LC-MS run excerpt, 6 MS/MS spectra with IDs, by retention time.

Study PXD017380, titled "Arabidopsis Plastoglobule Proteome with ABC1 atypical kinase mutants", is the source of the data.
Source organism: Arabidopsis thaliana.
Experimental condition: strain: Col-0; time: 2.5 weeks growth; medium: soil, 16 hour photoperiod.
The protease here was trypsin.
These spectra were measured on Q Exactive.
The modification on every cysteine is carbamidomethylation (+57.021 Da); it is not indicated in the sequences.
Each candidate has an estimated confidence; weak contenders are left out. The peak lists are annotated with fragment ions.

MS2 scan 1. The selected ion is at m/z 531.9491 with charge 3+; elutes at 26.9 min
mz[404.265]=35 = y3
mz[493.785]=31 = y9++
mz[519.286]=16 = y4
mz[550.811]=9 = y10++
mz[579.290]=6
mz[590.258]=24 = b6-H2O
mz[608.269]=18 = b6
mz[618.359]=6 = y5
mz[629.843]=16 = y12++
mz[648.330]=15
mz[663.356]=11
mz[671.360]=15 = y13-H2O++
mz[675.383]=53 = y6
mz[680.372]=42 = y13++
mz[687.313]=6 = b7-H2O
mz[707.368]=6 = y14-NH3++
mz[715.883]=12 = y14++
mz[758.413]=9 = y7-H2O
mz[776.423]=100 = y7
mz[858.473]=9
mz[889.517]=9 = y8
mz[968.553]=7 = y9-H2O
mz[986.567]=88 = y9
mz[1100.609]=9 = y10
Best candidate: YATGTNPLTGVDTRK
Posterior probability: 99%
Other candidates: none in contention
Intensity explained: 93%
Bonds covered: 11 of 14

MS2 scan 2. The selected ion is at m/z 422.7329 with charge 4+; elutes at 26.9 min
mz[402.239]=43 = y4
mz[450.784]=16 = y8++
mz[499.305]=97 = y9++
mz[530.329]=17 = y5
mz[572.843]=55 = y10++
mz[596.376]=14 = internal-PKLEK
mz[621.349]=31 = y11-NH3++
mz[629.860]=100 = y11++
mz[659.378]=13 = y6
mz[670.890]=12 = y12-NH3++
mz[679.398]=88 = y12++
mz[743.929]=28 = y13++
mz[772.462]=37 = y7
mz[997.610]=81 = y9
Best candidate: SGGEVNFPKLEKPTGK
Posterior probability: 99%
Other candidates: none in contention
Intensity explained: 100%
Bonds covered: 10 of 15
Species: Arabidopsis thaliana

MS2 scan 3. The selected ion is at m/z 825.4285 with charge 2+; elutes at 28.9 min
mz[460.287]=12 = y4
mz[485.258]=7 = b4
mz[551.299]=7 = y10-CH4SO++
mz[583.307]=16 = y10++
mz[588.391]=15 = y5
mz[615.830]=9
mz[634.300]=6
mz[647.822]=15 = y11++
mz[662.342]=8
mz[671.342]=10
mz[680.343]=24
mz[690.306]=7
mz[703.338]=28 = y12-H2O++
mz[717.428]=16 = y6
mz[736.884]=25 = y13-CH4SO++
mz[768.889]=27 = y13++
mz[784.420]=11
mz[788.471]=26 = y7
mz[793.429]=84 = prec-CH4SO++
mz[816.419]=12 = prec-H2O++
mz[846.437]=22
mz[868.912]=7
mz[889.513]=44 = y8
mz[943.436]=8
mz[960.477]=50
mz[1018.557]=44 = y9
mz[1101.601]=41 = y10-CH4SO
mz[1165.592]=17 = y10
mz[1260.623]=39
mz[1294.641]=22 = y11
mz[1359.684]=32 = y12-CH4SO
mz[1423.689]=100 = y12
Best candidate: ILEEM[+15.9949]ETAEKALTR
Posterior probability: 99%
Other candidates: none in contention
Intensity explained: 75%
Bonds covered: 10 of 13

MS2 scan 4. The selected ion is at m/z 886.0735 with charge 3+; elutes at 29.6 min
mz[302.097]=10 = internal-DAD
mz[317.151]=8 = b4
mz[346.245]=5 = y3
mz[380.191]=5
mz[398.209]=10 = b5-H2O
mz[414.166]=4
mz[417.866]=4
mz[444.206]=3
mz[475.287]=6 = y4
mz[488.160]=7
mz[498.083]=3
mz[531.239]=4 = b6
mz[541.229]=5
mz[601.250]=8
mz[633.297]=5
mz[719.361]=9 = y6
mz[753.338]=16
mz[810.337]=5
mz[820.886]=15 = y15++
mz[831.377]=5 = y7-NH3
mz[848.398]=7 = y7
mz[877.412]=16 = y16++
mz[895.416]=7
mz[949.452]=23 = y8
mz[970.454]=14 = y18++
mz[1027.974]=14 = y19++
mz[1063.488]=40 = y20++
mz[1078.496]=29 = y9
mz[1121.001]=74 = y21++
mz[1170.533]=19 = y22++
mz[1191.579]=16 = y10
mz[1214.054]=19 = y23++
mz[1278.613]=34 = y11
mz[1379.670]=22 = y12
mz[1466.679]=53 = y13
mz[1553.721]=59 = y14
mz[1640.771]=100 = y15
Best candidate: SAASVDADADLSSSTSLETEEDEKAK
Posterior probability: 99%
Other candidates: none in contention
Intensity explained: 90%
Bonds covered: 19 of 25
Species: Arabidopsis thaliana

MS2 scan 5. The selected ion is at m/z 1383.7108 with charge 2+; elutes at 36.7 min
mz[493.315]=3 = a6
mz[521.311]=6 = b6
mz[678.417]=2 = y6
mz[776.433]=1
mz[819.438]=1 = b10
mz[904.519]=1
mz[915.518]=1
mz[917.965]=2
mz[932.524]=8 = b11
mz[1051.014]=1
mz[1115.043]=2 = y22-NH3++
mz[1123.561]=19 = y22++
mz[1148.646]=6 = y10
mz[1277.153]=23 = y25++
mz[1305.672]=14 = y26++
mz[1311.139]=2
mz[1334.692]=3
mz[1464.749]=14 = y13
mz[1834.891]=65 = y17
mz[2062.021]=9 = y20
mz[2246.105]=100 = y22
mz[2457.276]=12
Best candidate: VGGPPLPSGGLPGTDNSDQARDFSLALK
Posterior probability: 90%
Other candidates: none in contention
Intensity explained: 92%
Bonds covered: 9 of 27

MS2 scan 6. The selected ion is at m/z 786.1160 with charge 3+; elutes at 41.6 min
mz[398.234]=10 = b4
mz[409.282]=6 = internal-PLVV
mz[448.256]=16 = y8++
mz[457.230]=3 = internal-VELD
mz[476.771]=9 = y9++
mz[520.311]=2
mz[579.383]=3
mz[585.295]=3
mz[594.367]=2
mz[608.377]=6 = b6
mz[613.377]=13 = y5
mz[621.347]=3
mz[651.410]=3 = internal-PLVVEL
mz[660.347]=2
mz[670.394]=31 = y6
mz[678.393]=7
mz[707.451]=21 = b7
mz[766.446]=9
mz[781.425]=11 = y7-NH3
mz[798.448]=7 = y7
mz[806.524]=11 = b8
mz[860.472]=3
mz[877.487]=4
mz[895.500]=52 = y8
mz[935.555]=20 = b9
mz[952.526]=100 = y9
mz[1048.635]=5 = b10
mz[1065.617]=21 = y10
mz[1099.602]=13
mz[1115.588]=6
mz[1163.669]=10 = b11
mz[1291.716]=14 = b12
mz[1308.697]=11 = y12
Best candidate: LGVQPLVVELDQLGPQGPQLQK
Posterior probability: 99%
Other candidates: none in contention
Intensity explained: 87%
Bonds covered: 13 of 21